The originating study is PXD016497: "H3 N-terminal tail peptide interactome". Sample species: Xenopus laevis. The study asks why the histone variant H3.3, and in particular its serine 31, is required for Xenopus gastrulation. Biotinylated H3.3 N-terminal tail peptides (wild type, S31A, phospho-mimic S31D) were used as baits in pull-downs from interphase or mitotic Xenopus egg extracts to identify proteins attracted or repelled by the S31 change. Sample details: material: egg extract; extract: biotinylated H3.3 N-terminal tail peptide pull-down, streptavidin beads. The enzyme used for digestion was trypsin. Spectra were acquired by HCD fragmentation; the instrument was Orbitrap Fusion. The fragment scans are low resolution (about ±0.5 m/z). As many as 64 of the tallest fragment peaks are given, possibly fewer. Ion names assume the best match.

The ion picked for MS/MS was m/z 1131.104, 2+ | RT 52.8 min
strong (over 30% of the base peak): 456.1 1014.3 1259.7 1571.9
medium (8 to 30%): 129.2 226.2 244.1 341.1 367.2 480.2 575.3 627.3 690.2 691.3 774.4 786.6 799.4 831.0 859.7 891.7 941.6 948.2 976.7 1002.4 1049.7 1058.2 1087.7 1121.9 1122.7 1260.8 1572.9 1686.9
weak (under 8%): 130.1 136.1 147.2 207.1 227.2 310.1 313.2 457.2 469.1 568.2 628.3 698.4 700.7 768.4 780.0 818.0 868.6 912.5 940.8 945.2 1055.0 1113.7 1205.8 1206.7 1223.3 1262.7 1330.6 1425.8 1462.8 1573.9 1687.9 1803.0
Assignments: 147.2 is y(1) +K, 310.1 is y(2) +Y, 367.2 is y(3) +G, 480.2 is y(4) +L, 627.3 is y(5) +F, 698.4 is y(6) +A, 799.4 is y(7) +T, 912.5 is y(8) +L, 1049.7 is y(9) +H, 1259.7 is y(11) +PI, 1571.9 is y(14) +PSK, 786.6 is y(14)++, 1686.9 is y(15) +D, 1014.3 is y(18)++ +PKD, 1087.7 is y(19)++ +F, 575.3 is b(5), 690.2 is b(6) +D, 1002.4 is b(9) +PSK, 1462.8 is b(13), 818.0 is b(15)++ +TA, 948.2 is b(17)++ +FL, 976.7 is b(18)++ +G, 1058.2 is b(19)++ +Y, 129.2 is y(1)-H2O, 207.1 is a(2), 1121.9 is p-H2O++, 136.1 is immonium Y, 628.3 is y(5) M+1, 691.3 is b(6) M+1, 1260.8 is y(11) M+1, 1572.9 is y(14) M+1, 1687.9 is y(15) M+1
Peptide matches:
* SFPKDDPSKPIHLTAFLGYK (prob. 99%)
PTMs: none; Bond coverage: 14 of 19